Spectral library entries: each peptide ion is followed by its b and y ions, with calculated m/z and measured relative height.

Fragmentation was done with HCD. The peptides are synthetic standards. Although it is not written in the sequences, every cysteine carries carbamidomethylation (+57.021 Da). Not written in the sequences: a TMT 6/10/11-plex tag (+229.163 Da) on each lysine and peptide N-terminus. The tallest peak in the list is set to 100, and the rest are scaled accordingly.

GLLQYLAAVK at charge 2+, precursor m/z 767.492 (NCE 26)
287.19 11 b1
376.28 100 y1
400.28 37 b2
475.34 48 y2
513.36 57 b3
546.38 56 y3
617.42 69 y4
641.42 69 b4
730.50 54 y5
804.48 53 b5
893.57 52 y6
917.57 61 b6
988.60 49 b7
1021.62 50 y7
1059.64 46 b8
1134.71 35 y8
1158.71 65 b9
1247.79 9 y9

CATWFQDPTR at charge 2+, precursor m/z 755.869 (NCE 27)
175.12 7 y1
373.22 100 y3
390.20 7 b1
461.24 5 b2
488.25 1 y4
562.29 5 b3
616.30 1 y5
748.36 5 b4
763.37 2 y6
895.43 3 b5
949.45 1 y7
1023.49 3 b6
1050.50 2 y8
1121.54 2 y9
1138.52 30 b7

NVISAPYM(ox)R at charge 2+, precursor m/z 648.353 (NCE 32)
175.12 32 y1
344.21 40 b1
443.28 47 b2
556.37 38 b3
582.27 4 y4
643.40 38 b4
653.31 4 y5
714.43 100 b5
740.34 15 y6
811.49 4 b6
853.42 15 y7
952.49 9 y8
974.55 29 b7
1121.59 5 b8

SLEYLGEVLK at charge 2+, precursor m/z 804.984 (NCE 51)
317.20 100 b1
376.28 25 y1
430.29 44 b2
489.36 11 y2
559.33 90 b3
588.43 4 y3
722.39 22 b4
774.49 2 y5
835.48 6 b5
892.50 7 b6
1021.54 2 b7